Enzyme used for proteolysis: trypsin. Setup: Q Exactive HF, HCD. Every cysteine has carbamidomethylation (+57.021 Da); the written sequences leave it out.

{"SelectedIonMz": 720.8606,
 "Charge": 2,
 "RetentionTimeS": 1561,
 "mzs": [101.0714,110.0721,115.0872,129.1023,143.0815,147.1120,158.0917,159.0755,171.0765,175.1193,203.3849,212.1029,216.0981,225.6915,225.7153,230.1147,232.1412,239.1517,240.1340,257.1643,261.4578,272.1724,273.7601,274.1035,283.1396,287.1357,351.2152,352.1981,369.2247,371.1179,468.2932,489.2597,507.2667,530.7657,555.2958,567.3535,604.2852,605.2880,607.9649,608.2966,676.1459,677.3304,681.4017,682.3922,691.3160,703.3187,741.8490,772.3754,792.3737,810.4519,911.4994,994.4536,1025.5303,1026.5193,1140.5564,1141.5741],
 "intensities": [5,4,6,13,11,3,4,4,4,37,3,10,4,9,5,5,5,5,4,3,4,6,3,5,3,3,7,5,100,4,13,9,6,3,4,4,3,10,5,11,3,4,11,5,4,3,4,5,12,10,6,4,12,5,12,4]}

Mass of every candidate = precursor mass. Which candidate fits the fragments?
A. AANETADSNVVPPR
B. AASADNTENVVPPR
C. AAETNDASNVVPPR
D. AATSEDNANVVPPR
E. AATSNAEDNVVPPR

Answer: B, AASADNTENVVPPR. Matched ions (b and y): 7 for A, 12 for B, 7 for C, 7 for D and 7 for E.

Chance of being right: 99%
Assignments: a2 115.0872, b2 143.0815, y1-NH3 158.0917, int(AS) 159.0755, y1 175.1193, b3-H2O 212.1029, int(NT) 216.0981, b3 230.1147, y2 272.1724, int(SAD) 274.1035, b4-H2O 283.1396, y3-H2O 351.2152, y3-NH3 352.1981, y3 369.2247, y4 468.2932, y5 567.3535, y6 681.4017, y7 810.4519, y8 911.4994, y9 1025.5303, y10 1140.5564